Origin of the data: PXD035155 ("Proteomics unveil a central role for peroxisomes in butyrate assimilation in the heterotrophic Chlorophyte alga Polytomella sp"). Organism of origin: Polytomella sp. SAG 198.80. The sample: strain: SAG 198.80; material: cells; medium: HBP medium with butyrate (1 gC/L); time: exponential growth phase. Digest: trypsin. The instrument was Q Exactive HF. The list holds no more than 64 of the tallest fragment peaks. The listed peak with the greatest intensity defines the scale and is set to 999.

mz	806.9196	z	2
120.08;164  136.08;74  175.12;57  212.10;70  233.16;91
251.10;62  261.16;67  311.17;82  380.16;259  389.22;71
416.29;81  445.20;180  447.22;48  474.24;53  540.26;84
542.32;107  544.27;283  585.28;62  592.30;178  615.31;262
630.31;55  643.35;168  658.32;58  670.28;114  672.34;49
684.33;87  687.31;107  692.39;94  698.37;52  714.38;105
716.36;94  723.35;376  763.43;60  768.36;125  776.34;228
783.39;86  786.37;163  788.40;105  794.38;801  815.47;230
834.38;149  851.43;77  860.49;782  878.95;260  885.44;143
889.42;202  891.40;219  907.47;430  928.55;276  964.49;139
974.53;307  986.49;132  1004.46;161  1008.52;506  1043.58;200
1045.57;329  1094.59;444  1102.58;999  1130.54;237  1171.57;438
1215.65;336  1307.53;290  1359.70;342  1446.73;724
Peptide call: YSFLGANPAFEVVAK
Posterior probability: 0.99
Alternative assignments: -
PTMs: none
Elemental formula: C77H113N17O21
Calculated monoisotopic mass: 1611.8297 Da
Precursor error: -3.1 ppm
Share of listed intensity explained: 30%
Bond coverage: 9 of 14
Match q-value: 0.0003
Precursor neutral mass: 1611.825 Da
Stretches of unproven order: Y1-S2, F10-E11, V12-K15
Peak identities: imm F 120.08 | imm Y 136.08 | b2 251.10 | b3-H2O 380.16 | int(FLGA) 389.22 | y4 416.29 | int(PAFE) 445.20 | int(AFEV) 447.22 | int(PAFEV) 544.27 | y6 692.39 | y7 763.43 | y8 860.49 | y9 974.53 | y10 1045.57 | y11 1102.58 | y12 1215.65